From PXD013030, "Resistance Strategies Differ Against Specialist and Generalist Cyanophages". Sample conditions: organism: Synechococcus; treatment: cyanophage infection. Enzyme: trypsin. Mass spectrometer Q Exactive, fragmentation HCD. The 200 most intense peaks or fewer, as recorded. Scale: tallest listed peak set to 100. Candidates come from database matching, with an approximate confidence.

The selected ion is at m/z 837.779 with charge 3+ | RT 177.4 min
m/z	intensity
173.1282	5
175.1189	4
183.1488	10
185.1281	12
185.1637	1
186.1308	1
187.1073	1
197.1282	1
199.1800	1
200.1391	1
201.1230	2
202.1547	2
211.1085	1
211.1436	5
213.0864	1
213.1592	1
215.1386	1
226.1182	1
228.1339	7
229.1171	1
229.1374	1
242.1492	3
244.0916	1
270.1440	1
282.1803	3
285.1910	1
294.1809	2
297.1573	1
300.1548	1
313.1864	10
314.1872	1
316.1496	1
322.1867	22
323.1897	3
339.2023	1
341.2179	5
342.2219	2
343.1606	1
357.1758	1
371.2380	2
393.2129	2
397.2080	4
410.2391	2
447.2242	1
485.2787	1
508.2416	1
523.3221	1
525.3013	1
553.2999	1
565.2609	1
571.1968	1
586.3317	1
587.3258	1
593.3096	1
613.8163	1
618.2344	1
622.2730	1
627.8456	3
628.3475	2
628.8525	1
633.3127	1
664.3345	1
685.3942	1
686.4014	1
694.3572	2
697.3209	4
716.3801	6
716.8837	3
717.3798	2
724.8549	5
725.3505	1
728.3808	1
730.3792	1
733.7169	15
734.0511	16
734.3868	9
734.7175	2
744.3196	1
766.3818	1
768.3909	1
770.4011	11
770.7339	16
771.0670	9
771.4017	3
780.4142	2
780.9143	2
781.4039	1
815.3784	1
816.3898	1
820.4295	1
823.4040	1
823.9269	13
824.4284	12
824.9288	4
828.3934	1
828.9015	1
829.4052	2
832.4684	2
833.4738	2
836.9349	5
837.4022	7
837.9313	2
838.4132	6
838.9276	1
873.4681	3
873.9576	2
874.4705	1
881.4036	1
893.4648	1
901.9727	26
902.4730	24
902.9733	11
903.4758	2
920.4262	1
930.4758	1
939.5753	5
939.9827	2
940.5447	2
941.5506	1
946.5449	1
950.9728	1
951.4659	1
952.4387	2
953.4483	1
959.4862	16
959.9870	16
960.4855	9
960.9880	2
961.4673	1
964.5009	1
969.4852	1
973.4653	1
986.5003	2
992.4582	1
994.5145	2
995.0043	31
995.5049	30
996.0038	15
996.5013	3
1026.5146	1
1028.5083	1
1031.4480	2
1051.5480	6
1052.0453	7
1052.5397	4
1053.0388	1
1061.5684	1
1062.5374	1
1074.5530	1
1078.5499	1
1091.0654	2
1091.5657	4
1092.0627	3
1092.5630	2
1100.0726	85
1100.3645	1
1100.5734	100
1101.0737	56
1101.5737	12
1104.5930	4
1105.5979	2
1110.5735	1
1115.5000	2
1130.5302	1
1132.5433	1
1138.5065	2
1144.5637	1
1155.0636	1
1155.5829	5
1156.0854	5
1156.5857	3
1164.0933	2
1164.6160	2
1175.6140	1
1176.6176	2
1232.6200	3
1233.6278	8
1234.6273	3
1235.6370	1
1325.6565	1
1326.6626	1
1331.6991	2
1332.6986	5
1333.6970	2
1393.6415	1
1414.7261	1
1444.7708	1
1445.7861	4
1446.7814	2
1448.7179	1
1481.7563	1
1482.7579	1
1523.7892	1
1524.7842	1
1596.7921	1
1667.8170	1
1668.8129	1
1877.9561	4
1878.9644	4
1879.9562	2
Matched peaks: 175.1189 is y1+, 322.1867 is y2+, 593.3096 is y4+, 297.1573 is y4++, 823.4040 is y6+, 952.4387 is y7+, 716.3801 is y12++, 780.4142 is y13++, 823.9269 is y14++, 873.4681 is y15++, 901.9727 is y16++, 959.4862 is y17++, 995.0043 is y18++, 1051.5480 is y19++, 1100.0726 is y20++, 733.7169 is y20+++, 1164.0933 is y21++, 185.1281 is b2+, 313.1864 is b3+, 410.2391 is b4+, 523.3221 is b5+, 1414.7261 is y12-NH3+, 893.4648 is y16-NH3++, 950.9728 is y17-NH3++, 1091.0654 is y20-H2O++, 1091.5657 is y20-NH3++, 1155.5829 is y21-NH3++, 393.2129 is b4-NH3+, 285.1910 is a3+, 183.1488 is int(PI-CO), 185.1637 is int(VI-CO), 187.1073 is int(VS), 197.1282 is int(PV), 211.1436 is int(PI), 213.1592 is int(VI), 226.1182 is int(QP), 242.1492 is int(LQ), 244.0916 is int(ADG), 282.1803 is int(PIA), 300.1548 is int(IAD), 339.2023 is int(LQP), 343.1606 is int(ADGV), 357.1758 is int(IADG), 397.2080 is int(PIAD), 553.2999 is int(PIADGV), 186.1308 is b2+ 13C, 314.1872 is b3+ 13C, 323.1897 is y2+ 13C, 716.8837 is y12++ 13C, 717.3798 is y12++ 13C2, 734.0511 is y20+++ 13C, 734.3868 is y20+++ 13C2, 734.7175 is y20+++ 13C3, 780.9143 is y13++ 13C, 824.4284 is y14++ 13C, 824.9288 is y14++ 13C2, 902.4730 is y16++ 13C, 902.9733 is y16++ 13C2, 903.4758 is y16++ 13C3, 953.4483 is y7+ 13C, 959.9870 is y17++ 13C, 960.4855 is y17++ 13C2, 960.9880 is y17++ 13C3, 995.5049 is y18++ 13C, 996.0038 is y18++ 13C2, 996.5013 is y18++ 13C3, 1052.0453 is y19++ 13C, 1052.5397 is y19++ 13C2, 1053.0388 is y19++ 13C3, 1092.0627 is y20-NH3++ 13C, 1092.5630 is y20-NH3++ 13C2, 1100.5734 is y20++ 13C, 1101.0737 is y20++ 13C2, 1101.5737 is y20++ 13C3, 1156.0854 is y21-NH3++ 13C, 1156.5857 is y21-NH3++ 13C2
Suggested sequence: ALQPIADGVSQPVILGETERDFR
P(correct): 0.99
Modifications: none | Molecular formula: C110H179N31O36 | Calculated mass: 2510.3129 Da | Bonds covered: 15 of 22 | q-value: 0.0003 | Precursor neutral mass: 2510.315 Da | Order taken from the database: A1-L2, P12-G16, T18-E19, R20-D21